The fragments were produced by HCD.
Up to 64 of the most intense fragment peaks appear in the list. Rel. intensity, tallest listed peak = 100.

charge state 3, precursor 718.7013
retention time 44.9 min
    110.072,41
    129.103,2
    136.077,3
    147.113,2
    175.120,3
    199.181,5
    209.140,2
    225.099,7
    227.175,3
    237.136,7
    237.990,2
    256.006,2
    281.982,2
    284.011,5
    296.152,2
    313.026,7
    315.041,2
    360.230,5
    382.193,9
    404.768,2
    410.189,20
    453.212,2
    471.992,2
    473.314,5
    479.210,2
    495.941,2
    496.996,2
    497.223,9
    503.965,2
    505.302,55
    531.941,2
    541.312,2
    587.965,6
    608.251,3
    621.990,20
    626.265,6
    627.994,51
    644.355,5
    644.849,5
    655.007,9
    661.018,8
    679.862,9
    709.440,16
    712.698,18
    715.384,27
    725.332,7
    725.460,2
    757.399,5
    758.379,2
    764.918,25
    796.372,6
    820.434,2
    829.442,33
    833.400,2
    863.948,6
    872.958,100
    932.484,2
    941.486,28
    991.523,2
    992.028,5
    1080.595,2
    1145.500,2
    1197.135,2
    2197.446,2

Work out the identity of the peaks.
y1 +R 175.120; y7 709.440; y10++ +SGR 505.302; y13++ +AYD 679.862; y14++ +A 715.384; y15++ +V 764.918; y16++ +E 829.442; y17++ +S 872.958; y18++ +H 941.486; y18+++ 627.994; y19+++ +V 661.018; b3 +(+42.01)-MVH 410.189; b4 +S 497.223; b5 +E 626.265; b6 +V 725.332; b7 +A 796.372; b10 +AYD 1145.500; y16-H2O++ 820.434; y17-H2O++ 863.948; y18-H2O++ 932.484; b4-H2O 479.210; b5-H2O 608.251; a3 382.193; precursor-H2O+++ 712.698; int(LL-CO) 199.181; int(VH-CO) 209.140; int(HS) 225.099; int(LL) 227.175; int(VH) 237.136; int(VHSE) 453.212; imm(H) 110.072; imm(Y) 136.077

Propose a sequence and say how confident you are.
(+42.01)-MVHSEVAAYDSGRPGPLLGR
Probability correct: 0.99
Other contenders: n/a